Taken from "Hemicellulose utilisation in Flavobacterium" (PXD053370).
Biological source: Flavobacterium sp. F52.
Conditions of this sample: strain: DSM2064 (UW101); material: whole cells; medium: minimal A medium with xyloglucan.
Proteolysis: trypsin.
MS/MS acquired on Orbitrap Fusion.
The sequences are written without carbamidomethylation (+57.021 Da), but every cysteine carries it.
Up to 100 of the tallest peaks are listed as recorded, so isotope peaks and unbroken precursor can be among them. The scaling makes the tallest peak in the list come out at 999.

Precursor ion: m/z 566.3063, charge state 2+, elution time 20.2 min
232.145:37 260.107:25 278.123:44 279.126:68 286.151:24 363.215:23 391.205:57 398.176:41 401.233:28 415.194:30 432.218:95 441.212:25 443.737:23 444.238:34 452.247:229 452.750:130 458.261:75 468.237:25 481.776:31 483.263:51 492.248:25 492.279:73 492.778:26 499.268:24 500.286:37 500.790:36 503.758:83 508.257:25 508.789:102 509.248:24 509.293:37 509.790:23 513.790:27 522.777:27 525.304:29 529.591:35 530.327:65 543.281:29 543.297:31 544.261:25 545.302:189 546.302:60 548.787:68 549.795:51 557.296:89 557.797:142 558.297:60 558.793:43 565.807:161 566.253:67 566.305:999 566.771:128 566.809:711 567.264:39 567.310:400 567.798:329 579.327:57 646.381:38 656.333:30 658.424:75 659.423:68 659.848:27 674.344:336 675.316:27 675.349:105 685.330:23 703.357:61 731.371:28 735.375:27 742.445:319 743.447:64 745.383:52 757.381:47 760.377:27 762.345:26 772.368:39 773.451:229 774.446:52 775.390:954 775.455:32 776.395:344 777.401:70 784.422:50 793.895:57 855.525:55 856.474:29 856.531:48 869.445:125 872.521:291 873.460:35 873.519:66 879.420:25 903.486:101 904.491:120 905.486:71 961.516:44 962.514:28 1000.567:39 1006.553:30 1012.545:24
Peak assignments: 432.218 y4, 545.302 y5, 674.344 y6, 775.390 y7, 903.486 y8, 452.247 y8^2+, 508.789 y9^2+, 458.261 b4, 415.194 y4-NH3, 656.333 y6-H2O, 757.381 y7-H2O, 443.737 y8-NH3^2+, 557.296 prec-H2O^2+, 566.305 prec^2+, 452.750 y8^2+ 13C, 509.293 y9^2+ 13C, 509.790 y9^2+ 13C2, 546.302 y5 13C, 566.809 prec^2+ 13C, 567.310 prec^2+ 13C2, 675.349 y6 13C, 776.395 y7 13C, 777.401 y7 13C2
Ranking:
* DLKTEIAEGR	strong, 90%
Modified residues: none; Error: +4.3 ppm; Backbone bonds with an ion: 6 of 9; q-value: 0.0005; Neutral mass: 1130.598 Da; Order not shown by the fragments: A7-R10